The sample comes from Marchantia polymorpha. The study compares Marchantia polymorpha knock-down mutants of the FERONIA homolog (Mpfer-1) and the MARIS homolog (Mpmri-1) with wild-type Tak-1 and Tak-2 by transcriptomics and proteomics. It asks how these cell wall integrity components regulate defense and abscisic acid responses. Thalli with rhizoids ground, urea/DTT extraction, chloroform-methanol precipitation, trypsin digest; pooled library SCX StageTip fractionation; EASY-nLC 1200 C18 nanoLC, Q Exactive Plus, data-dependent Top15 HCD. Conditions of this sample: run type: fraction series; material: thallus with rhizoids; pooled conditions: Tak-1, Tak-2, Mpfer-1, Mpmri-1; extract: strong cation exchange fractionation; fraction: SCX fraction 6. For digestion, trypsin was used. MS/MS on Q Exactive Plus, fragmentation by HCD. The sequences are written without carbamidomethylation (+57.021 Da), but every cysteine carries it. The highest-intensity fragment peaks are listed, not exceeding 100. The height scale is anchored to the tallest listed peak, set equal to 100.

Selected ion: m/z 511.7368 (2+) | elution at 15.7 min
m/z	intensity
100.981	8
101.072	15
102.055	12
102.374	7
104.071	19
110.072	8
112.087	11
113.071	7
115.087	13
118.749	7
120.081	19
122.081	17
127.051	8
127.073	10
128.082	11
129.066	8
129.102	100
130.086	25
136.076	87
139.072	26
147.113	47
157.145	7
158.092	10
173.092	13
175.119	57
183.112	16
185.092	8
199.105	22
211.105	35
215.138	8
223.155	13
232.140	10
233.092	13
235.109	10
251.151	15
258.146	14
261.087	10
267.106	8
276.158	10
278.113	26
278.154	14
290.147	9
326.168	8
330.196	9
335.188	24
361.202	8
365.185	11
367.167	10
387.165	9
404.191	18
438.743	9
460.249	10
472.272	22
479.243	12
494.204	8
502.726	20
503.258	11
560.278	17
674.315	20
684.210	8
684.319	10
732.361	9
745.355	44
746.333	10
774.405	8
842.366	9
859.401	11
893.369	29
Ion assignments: 175.119 = y1 +R; 290.147 = y2 +D; 404.191 = y3 +N; 503.258 = y4 +V; 560.278 = y5 +G; 674.315 = y6 +N; 745.355 = y7 +A; 859.401 = y8 +N; 278.113 = b2 +YN; 158.092 = y1-17; 387.165 = y3-17; 842.366 = y8-17; 261.087 = b2-17; 502.726 = precursor-18^2; 112.087 = Imm-R-17; 136.076 = Imm-Y
Best candidate: YNANGVNDR
Chance of being right: 99%
Modified residues: none; Calculated monoisotopic mass: 1021.4577 Da; Intensity explained: 32%; Backbone bonds with an ion: 8 of 8; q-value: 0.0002; Neutral mass: 1021.459 Da